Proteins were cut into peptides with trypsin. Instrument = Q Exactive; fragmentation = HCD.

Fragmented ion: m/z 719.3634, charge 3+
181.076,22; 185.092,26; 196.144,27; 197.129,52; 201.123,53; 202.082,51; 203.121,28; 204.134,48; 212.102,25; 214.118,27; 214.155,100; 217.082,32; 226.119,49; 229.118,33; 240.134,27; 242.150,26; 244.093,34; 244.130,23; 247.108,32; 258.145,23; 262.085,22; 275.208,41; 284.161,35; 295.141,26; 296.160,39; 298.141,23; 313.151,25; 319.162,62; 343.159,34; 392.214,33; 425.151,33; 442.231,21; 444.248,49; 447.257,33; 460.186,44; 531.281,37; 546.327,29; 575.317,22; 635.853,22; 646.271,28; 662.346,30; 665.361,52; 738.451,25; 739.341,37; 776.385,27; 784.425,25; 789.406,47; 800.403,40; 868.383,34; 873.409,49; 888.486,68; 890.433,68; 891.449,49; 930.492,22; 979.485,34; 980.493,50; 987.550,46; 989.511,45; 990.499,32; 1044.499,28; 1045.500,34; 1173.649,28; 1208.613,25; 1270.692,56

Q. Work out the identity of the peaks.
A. y2+ +GK at 204.134; y3+ +N[Deamidated] at 319.162; y4+ +K at 447.257; y5+ +V at 546.327; y7+ +NE at 789.406; y8+ +V at 888.486; y9+ +V at 987.550; y11+ +SV at 1173.649; y12+ +P at 1270.692; y12++ at 635.853; b2+ +QI at 242.150; b3-NH3+ at 296.160; b8-H2O+ at 739.341; b9-H2O+ at 868.383; a2+ at 214.155; internal PSV at 284.161; internal VNE at 343.159; internal VVNE at 442.231

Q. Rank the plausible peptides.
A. QIAANSGDEPSVVVNEVKN[Deamidated]GK
Posterior probability: 98%
Alternatives: none in contention

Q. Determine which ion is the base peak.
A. The signal at m/z 214.155 corresponds to a2+, namely the first 2 residues (QI), charge 1+, minus CO.

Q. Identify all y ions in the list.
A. y2, y3, y4, y5, y7, y8, y9, y11 and y12.

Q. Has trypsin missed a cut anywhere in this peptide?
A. 1, on the C-terminal side of K18.